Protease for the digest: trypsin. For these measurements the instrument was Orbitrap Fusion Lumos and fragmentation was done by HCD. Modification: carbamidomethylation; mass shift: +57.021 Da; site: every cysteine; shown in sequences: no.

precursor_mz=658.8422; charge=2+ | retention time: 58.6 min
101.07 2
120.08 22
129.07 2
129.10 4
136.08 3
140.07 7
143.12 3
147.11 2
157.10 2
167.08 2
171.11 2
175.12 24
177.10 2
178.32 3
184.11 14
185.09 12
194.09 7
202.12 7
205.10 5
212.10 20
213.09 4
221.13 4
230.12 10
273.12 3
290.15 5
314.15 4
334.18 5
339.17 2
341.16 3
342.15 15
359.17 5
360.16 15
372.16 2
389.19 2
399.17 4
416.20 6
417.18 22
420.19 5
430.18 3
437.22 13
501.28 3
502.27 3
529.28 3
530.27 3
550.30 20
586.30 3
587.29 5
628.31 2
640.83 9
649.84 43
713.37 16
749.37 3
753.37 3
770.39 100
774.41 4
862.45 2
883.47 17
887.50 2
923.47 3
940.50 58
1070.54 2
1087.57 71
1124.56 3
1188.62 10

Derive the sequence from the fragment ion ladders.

The precursor ion at m/z 658.8422 carries charge 2+, so its neutral mass is 1315.670 Da.

Reading the y ions from the C-terminus, with water plus a proton (19.018) as the start:
y1 175.12: +156.10 = R
y2 290.15: +115.03 = D
y3 437.22: +147.07 = F
y4 550.30: +113.08 = L/I
y5 713.37: +163.07 = Y
y6 770.39: +57.02 = G
y7 883.47: +113.08 = L/I
y8 940.50: +57.03 = G
y9 1087.57: +147.07 = F
y10 1188.62: +101.05 = T
From the last y ion up to MH+: 128.06 = Q

Peptide: QTFGLGYLFDR | calculated mass: 1315.656 Da. These steps cannot tell L from I.

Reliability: 99%
Matched peaks:
y1 175.12
y2 290.15
y3 437.22
y4 550.30
y5 713.37
y6 770.39
y7 883.47
y8 940.50
y9 1087.57
y10 1188.62
b2 230.12
y2-NH3 273.12
y3-NH3 420.19
y6-NH3 753.37
y8-NH3 923.47
y9-NH3 1070.54
b2-H2O 212.10
b2-NH3 213.09
b3-H2O 359.17
b3-NH3 360.16
b4-H2O 416.20
b4-NH3 417.18
b5-H2O 529.28
b5-NH3 530.27
b6-H2O 586.30
b6-NH3 587.29
b7-H2O 749.37
b8-H2O 862.45
b10-H2O 1124.56
a1 101.07
a2 202.12
parent-H2O²⁺ 649.84
GL-CO internal 143.12
GL internal 171.11
FG-CO internal 177.10
FG internal 205.10
LGY internal 334.18
imm. F 120.08
imm. Y 136.08